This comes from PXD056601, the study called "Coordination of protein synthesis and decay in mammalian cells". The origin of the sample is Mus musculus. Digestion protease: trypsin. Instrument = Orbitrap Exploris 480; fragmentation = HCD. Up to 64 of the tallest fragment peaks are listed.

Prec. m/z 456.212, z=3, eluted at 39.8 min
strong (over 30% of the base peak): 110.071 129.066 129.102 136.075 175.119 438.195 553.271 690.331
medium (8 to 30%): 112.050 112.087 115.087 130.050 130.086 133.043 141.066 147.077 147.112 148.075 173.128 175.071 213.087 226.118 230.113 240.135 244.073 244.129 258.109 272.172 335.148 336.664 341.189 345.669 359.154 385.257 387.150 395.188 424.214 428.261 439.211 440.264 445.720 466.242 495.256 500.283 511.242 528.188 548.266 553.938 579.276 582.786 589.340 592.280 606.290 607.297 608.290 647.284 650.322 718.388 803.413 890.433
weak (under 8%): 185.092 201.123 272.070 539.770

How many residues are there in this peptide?
12 amino acid residues.

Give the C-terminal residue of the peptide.
The residue is arginine (R).

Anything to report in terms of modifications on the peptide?
Yes, modified as follows: carbamidomethylation on C2.

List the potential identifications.
QC(cam)SSTLHSGAYR (0.99)

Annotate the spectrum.
175.12 = y1; 466.24 = y4; 553.27 = y5; 690.33 = y6; 345.67 = y6^2; 803.41 = y7; 539.77 = y10^2; 336.66 = y6-18^2; 272.07 = b2-17; 110.07 = H immonium; 112.09 = R-17 immonium; 133.04 = C(cam) immonium; 136.08 = Y immonium

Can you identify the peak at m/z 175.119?
It is y1 at m/z 175.119: the last residue (R), charge 1+.

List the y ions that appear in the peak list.
y1, y4, y5, y6, y7 and y10.